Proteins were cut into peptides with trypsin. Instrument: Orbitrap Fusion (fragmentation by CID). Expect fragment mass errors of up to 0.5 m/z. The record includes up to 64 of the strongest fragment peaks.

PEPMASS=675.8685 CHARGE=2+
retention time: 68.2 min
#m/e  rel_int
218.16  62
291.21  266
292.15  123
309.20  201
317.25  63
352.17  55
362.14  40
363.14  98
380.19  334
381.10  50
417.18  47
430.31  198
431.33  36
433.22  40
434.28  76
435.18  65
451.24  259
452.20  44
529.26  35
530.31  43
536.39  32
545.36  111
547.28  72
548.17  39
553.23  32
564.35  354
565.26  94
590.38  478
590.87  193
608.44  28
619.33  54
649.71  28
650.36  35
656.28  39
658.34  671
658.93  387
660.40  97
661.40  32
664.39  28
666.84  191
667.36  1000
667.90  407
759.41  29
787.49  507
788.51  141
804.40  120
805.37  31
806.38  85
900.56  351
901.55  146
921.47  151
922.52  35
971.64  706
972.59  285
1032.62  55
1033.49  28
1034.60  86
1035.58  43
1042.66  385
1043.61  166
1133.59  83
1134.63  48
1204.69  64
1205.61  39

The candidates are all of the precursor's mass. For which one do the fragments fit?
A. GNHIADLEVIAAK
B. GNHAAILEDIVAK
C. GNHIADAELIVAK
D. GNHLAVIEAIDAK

B - GNHAAILEDIVAK.

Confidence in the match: 99%
Interpreted peaks: y2 +AK = 218.16; y3 +V = 317.25; y4 +I = 430.31; y5 +D = 545.36; y7 +LE = 787.49; y8 +I = 900.56; y9 +A = 971.64; y10 +A = 1042.66; y11++ +H = 590.38; b3 +GNH = 309.20; b4 +A = 380.19; b5 +A = 451.24; b6 +I = 564.35; b8 +LE = 806.38; b9 +D = 921.47; b10 +I = 1034.60; b11 +V = 1133.59; b12 +A = 1204.69; b3-H2O = 291.21; b4-H2O = 362.14; b4-NH3 = 363.14; b5-H2O = 433.22; b5-NH3 = 434.28; b6-NH3 = 547.28; b7-NH3 = 660.40; a4 = 352.17; a6 = 536.39; prec-H2O++ = 667.36; b4 13C = 381.10; y4 13C = 431.33; b5 13C = 452.20; b6 13C = 565.26; b7-NH3 13C = 661.40; y7 13C = 788.51; y8 13C = 901.55; b9 13C = 922.52; y9 13C = 972.59; b10 13C = 1035.58; y10 13C = 1043.61; b11 13C = 1134.63; b12 13C = 1205.61